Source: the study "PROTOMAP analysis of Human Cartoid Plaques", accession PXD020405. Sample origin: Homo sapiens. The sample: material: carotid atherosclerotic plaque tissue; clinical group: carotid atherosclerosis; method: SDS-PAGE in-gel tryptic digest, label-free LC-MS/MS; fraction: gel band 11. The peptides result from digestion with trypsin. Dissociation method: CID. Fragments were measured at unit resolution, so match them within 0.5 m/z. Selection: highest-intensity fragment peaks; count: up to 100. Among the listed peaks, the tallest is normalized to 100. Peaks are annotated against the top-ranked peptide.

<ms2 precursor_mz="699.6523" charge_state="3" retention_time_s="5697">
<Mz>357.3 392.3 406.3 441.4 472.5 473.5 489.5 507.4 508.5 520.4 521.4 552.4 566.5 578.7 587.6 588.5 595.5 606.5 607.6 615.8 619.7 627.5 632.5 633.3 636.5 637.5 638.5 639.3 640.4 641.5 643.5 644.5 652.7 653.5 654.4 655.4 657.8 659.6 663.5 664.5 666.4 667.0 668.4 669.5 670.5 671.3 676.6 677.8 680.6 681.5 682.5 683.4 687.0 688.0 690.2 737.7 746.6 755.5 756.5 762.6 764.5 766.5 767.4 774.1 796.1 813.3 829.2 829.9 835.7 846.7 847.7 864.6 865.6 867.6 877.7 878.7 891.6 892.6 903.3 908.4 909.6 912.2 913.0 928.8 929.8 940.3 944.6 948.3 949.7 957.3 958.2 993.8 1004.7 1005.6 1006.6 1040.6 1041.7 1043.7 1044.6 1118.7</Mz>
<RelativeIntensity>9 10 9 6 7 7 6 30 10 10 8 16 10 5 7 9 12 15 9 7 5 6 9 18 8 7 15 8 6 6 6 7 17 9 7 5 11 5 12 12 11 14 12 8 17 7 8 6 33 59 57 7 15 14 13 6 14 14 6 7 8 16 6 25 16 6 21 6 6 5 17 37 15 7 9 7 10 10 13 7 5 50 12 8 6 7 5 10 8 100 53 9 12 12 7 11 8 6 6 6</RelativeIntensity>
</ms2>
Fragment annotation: 406.3 y3; 507.4 y4; 606.5 y5; 766.5 y6; 867.6 y7; 687.0 y11²⁺; 755.5 y12²⁺; 829.2 y13²⁺; 864.6 y14²⁺; 957.3 y16²⁺; 441.4 b5; 666.4 b12²⁺; 796.1 b14²⁺; 846.7 b15²⁺; 588.5 b6 or y5-H2O; 638.5 y10²⁺ or y16³⁺; 746.6 b13²⁺ or y12-H2O²⁺; 508.5 y4+i; 767.4 y6+i
Sequence: ALGQAFHPSC[+71.0371]FTC[+57.0215]VTC[+57.0215]AR, 0.70
Observed mass: 2095.935 Da